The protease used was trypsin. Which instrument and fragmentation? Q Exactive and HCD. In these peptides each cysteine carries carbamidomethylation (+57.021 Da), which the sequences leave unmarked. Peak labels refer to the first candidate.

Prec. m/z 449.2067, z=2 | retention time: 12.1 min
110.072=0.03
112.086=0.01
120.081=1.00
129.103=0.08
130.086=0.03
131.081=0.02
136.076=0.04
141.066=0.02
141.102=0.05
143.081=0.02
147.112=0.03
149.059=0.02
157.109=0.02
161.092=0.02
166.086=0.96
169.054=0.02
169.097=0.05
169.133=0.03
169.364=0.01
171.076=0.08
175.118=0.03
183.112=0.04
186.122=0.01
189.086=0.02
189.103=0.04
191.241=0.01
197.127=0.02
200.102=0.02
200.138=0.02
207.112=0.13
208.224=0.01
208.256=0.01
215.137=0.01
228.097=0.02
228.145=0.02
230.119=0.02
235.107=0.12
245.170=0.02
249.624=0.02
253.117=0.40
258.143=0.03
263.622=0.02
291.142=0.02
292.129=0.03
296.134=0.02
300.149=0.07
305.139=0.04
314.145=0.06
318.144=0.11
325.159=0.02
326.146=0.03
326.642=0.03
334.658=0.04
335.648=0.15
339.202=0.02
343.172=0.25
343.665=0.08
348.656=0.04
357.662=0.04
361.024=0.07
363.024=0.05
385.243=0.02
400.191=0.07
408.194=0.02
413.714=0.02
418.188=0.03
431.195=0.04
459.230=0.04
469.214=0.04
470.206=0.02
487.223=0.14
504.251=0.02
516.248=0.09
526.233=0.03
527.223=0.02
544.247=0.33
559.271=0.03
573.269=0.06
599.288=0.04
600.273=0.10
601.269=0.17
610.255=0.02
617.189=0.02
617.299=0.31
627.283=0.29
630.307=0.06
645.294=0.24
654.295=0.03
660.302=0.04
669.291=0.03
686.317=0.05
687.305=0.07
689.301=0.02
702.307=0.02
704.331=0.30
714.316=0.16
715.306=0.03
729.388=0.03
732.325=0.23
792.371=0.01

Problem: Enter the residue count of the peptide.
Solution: A total of 9 residues.

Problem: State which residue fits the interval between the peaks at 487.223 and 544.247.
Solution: gap=57.024; residue=glycine (G); residue mass=57.021

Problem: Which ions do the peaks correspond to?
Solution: 120.081: imm(F) | 166.086: y1 | 253.117: y2 | 544.247: b6 | 617.299: a7 | 704.331: a8 | 627.283: b7-H2O | 343.172: b3 | 645.294: b7 | 732.325: b8 | 714.316: b8-H2O | 487.223: b5 | 235.107: y2-H2O | 516.248: a6 | 171.076: internal TS-H2O | 400.191: b4 | 314.145: b7-H2O^2 | 357.662: b8-H2O^2 | 459.230: a5 | 469.214: b5-H2O | 715.306: b8-NH3 | 326.146: b3-NH3 | 526.233: b6-H2O | 189.086: internal TS | 161.092: internal TS-CO | 527.223: b6-NH3 | 263.622: b6-H2O^2 | 325.159: b3-H2O | 228.145: b2 | 112.086: imm(R-NH3)

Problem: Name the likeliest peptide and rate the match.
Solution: {"RADGSGTSF": "high"}

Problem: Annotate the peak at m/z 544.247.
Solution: You are looking at b6 at m/z 544.247, which corresponds to the first 6 residues (RADGSG), charge 1+.

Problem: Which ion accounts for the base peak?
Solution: mz=120.081; ion=imm(F); description=the immonium ion of phenylalanine